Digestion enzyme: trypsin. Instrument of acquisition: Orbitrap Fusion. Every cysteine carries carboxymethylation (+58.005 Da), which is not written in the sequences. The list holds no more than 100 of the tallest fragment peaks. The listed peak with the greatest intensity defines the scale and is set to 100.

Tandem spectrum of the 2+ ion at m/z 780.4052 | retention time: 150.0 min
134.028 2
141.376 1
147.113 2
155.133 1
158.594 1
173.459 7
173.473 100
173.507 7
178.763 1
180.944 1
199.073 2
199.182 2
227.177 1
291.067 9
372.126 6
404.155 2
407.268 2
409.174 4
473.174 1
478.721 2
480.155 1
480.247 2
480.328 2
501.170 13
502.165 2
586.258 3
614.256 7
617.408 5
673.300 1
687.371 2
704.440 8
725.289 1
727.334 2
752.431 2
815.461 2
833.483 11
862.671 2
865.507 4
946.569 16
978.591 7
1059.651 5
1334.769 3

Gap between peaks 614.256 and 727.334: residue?
The match is leucine or isoleucine (L/I): gap 113.078, residue mass 113.084.

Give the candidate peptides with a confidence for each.
[Gln->pyro-Glu]-QVCEIIESPLFLK
Estimated probability: 99%

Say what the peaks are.
147.113 (y1), 372.126 (b3), 404.155 (internal CEI), 407.268 (y3), 473.174 (a4), 501.170 (b4), 586.258 (a5), 614.256 (b5), 617.408 (y5), 704.440 (y6), 727.334 (b6), 833.483 (y7), 946.569 (y8), 1059.651 (y9)